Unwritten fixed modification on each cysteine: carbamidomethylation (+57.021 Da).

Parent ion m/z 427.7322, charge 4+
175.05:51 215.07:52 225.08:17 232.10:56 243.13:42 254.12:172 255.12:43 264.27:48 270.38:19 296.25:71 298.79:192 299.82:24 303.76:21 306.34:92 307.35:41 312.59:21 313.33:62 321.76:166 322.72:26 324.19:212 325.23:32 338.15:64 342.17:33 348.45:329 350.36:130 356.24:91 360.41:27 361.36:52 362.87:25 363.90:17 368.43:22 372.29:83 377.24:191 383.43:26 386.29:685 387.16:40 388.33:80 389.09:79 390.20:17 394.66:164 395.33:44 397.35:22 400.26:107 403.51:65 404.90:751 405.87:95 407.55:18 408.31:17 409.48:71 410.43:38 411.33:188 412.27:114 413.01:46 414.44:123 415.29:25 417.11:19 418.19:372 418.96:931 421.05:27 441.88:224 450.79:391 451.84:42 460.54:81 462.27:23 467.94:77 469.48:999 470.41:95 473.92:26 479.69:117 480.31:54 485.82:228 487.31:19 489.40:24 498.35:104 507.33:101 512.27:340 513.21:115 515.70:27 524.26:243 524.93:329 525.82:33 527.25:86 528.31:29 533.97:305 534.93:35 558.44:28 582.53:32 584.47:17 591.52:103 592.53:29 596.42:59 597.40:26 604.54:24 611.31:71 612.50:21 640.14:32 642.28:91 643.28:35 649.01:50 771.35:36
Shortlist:
1. RPGTDDEEIVPVRPK [confident]
Mods: none
Bonds covered: 8 of 14
From protein: Glycerol-3-phosphate dehydrogenase [NAD(+)] (CHLRE_10g421700v5, A0A2K3D977)
Measured neutral mass: 1706.900 Da
Stretches of unproven order: R1-P2, G3-D5, P11-V12, R13-K15
Peak labels: 400.26 [y3], 298.79 [y5++], 348.45 [y6++], 404.90 [y7++], 469.48 [y8++], 533.97 [y9++], 591.52 [y10++], 394.66 [y10+++], 485.82 [y13+++], 254.12 [b2], 527.25 [b5], 642.28 [b6], 321.76 [b6++], 771.35 [b7], 386.29 [b7++], 450.79 [b8++], 507.33 [b9++], 377.24 [b7-H2O++], 441.88 [b8-H2O++], 498.35 [b9-H2O++], 528.31 [b5 iso1], 643.28 [b6 iso1]

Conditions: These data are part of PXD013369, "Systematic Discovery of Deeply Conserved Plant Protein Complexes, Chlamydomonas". Sample from Chlamydomonas reinhardtii. Conditions of this sample: run type: fraction series; strain: UTEX 2337 (cell wall-less); material: whole cells; extract: nuclear extract (CelLytic PN kit); method: size exclusion fractionation (BioSep-SEC-s4000), Orbitrap Fusion; fraction: 27. Proteins were cut into peptides with trypsin. The fragment scans are low resolution (about ±0.5 m/z).